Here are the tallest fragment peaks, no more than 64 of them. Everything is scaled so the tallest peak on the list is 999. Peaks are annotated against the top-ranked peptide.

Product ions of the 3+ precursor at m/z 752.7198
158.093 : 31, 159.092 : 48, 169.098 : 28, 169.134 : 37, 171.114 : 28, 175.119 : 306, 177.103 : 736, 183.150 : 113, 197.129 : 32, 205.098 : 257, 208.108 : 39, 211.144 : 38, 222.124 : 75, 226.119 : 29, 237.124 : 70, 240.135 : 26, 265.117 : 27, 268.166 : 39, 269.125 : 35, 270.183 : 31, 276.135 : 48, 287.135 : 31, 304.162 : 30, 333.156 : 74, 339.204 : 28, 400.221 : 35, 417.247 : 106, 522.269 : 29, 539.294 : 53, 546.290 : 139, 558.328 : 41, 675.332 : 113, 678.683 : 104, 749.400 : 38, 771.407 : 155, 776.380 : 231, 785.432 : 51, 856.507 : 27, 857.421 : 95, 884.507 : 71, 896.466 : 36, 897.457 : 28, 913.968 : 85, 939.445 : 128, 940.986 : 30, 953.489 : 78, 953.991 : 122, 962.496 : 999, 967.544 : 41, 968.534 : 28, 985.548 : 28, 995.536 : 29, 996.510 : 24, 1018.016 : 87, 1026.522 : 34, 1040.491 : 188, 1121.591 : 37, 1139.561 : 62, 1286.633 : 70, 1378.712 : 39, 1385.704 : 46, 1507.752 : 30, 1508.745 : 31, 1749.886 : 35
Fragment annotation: y1 at 175.119, y2 at 304.162, y3 at 417.247, y4 at 546.290, y5 at 675.332, y6 at 776.380, y7 at 939.445, y8 at 1040.491, y9 at 1139.561, y10 at 1286.633, y11 at 1385.704, y12++ at 771.407, y14++ at 857.421, y15++ at 913.968, y16++ at 962.496, y17++ at 1026.522, b2 at 205.098, b3 at 333.156, y1-NH3 at 158.093, y2-NH3 at 287.135, y3-NH3 at 400.221, y16-NH3++ at 953.991, y17-NH3++ at 1018.016, b9-NH3 at 953.489, a2 at 177.103, internal LG at 171.114, internal PL-CO at 183.150, internal PL at 211.144, internal QP at 226.119, internal TY-CO at 237.124, internal TY at 265.117, internal PLG at 268.166, internal FQ at 276.135, internal QPL at 339.204, internal PLGDR at 539.294
Peptide: GFQPLGDRVFVTYTEELER
Confidence: confident
Elemental formula: C102H154N26O32
Mass error: +6.8 ppm
Matched intensity: 81%
Organism: Nitrospira moscoviensis
Residues the ladder does not order: G1-F2, G6-D7

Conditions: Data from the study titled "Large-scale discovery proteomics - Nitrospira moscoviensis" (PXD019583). Sample origin: Nitrospira moscoviensis. The enzyme used for digestion was trypsin. Which instrument? Q Exactive.